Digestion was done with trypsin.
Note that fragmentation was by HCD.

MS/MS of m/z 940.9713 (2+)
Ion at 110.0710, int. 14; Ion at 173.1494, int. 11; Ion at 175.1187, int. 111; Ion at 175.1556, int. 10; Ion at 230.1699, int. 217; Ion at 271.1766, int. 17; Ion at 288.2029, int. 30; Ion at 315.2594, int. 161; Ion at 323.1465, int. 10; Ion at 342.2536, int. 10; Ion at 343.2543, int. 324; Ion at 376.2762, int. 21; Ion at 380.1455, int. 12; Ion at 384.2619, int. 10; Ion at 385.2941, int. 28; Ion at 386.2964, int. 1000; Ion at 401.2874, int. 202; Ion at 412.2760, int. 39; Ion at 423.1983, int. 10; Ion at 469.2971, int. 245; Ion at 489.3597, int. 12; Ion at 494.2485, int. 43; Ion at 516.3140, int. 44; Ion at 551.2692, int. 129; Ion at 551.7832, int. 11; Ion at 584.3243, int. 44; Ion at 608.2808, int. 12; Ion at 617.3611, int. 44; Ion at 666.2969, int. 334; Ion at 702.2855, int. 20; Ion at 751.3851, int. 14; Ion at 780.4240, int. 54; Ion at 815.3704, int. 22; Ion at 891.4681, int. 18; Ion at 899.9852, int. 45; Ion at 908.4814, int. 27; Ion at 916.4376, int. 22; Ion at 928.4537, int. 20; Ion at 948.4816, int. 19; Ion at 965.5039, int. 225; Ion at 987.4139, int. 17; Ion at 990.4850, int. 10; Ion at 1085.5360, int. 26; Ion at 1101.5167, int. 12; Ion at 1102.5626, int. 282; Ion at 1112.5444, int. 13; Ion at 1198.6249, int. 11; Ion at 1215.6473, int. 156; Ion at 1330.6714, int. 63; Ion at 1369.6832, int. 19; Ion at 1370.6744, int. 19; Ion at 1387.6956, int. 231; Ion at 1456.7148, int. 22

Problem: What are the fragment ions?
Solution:
* 666.2969 = b4
* 343.2543 = b1
* 1102.5626 = y9
* 1387.6956 = y12
* 965.5039 = y8
* 230.1699 = cleaved tag
* 401.2874 = y3
* 315.2594 = a1
* 1215.6473 = y10
* 551.2692 = b3
* 175.1187 = y1
* 1330.6714 = y11
* 780.4240 = y6
* 617.3611 = y5
* 516.3140 = y4
* 494.2485 = b2
* 288.2029 = y2
* 908.4814 = y7
* 1085.5360 = y9-NH3
* 916.4376 = b6
* 1370.6744 = y12-NH3
* 1369.6832 = y12-H2O
* 948.4816 = y8-NH3
* 271.1766 = y2-NH3
* 110.0710 = imm(H)
* 380.1455 = int. YTD
* 1101.5167 = b8
* 1198.6249 = y10-NH3
* 551.7832 = y9++
* 423.1983 = int. GDIH
* 323.1465 = int. HGQ
* 384.2619 = y3-NH3

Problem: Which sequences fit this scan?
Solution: [TMT6plex]-IC[Trioxidation]GDIHGQYTDLLR
Match probability: 90%
Could also be: -

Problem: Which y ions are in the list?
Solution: y1, y2, y3, y4, y5, y6, y7, y8, y9, y10, y11 and y12.